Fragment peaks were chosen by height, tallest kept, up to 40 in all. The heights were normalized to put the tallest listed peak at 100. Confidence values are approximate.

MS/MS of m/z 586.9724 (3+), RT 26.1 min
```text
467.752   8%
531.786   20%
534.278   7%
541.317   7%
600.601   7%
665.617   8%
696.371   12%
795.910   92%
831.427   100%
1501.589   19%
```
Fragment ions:
ion	m/z
b10(2+)	467.752
b11(2+)	531.786
y4	534.278
y14(2+)	795.910
y15(2+)	831.427
Best candidate: PAAEIRPGAAQYC(cam)VQK (confidence 90%)
PTMs: carbamidomethylation on C13
Molecular formula: C76H123N23O23S
Explained intensity: 81%
Measured neutral mass: 1757.895 Da
Order taken from the database: A3-A10, C13-K16

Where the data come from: Sample from Arabidopsis thaliana. Sample conditions: strain: Col-0; time: 2.5 weeks growth; medium: soil, 16 hour photoperiod. For digestion, trypsin was used. The spectra were recorded on Q Exactive.